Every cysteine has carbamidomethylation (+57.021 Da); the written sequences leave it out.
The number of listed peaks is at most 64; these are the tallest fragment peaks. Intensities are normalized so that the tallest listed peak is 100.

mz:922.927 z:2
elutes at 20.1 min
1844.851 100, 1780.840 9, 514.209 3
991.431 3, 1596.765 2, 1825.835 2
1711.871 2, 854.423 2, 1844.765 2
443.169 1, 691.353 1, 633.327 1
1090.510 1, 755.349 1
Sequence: TM(ox)GHAGAIVGGDEDTAQAK - good, 90%
Modifications: oxidation on M2; Theoretical neutral mass: 1843.8370 Da; Matched intensity: 89%; Bonds covered: 6 of 18; Taxon: Chryseobacterium nematophagum; Observed mass: 1843.839 Da
Assignments: 1844.851 precursor+, 514.209 b5+, 991.431 y10+, 1596.765 y17+, 854.423 b9+, 443.169 b4+, 691.353 b8-CH4SO+, 633.327 y6+, 1090.510 y11+, 755.349 b8+

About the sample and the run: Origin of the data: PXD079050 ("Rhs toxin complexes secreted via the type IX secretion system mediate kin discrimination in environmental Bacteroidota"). The material is from Chryseobacterium nematophagum. The sample: material: culture supernatant (secreted proteins); genotype: wild type; time: overnight culture; extract: TCA precipitation. The proteins underwent trypsin digestion. Acquired on timsTOF HT.